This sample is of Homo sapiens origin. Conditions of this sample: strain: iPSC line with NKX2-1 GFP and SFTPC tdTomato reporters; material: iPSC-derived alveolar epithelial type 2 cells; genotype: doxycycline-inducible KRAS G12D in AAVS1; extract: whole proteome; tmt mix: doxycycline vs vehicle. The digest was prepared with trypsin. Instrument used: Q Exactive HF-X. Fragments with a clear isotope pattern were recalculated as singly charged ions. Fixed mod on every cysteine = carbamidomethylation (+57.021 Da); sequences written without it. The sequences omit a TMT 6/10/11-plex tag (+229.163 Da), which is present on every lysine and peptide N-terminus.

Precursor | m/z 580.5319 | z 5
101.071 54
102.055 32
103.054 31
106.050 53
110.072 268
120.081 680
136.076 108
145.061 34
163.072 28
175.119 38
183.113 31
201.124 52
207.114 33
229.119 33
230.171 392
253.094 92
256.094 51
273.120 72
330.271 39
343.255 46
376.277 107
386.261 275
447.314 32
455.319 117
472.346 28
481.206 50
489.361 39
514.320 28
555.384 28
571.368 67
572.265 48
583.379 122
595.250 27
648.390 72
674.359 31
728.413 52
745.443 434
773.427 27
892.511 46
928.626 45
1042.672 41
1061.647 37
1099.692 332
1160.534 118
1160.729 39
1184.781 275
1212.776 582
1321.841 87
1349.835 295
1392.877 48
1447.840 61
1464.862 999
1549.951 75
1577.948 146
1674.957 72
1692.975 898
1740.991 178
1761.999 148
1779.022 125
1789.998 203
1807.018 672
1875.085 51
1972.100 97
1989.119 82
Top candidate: IIDKNGIHDLDNISFPKQGS 99%
Elemental formula: C121[13C]12H215N30[15N]3O38; Monoisotopic mass: 2897.6219 Da; Protein's organism: Homo sapiens; Precursor neutral mass: 2897.623 Da; Residues whose order the peaks leave open: I2-D3, I13-S14, K17-Q18
Marked peaks:
101.071 54 immonium Q
102.055 32 ?
103.054 31 ?
106.050 53 y1
110.072 268 immonium H
120.081 680 immonium F
136.076 108 ?
145.061 34 y2-H2O
163.072 28 y2
175.119 38 ?
183.113 31 internal IS-H2O
201.124 52 internal IS
207.114 33 ?
229.119 33 internal ID
230.171 392 whole tag
253.094 92 internal HD
256.094 51 ?
273.120 72 y3-H2O
330.271 39 ?
343.255 46 b1
376.277 107 ?
386.261 275 ?
447.314 32 ?
455.319 117 internal PK
472.346 28 ?
481.206 50 internal HDLD
489.361 39 ?
514.320 28 ?
555.384 28 ?
571.368 67 b3
572.265 48 ?
583.379 122 internal PKQ
595.250 27 ?
648.390 72 y4
674.359 31 ?
728.413 52 y5-NH3
745.443 434 y5
773.427 27 ?
892.511 46 y6
928.626 45 b4
1042.672 41 b5
1061.647 37 ?
1099.692 332 b6
1160.534 118 ?
1160.729 39 ?
1184.781 275 a7
1212.776 582 b7
1321.841 87 a8
1349.835 295 b8
1392.877 48 ?
1447.840 61 b9-NH3
1464.862 999 b9
1549.951 75 a10
1577.948 146 b10
1674.957 72 b11-H2O
1692.975 898 b11
1740.991 178 ?
1761.999 148 ?
1779.022 125 a12
1789.998 203 b12-NH3
1807.018 672 b12
1875.085 51 ?
1972.100 97 ?
1989.119 82 b14-H2O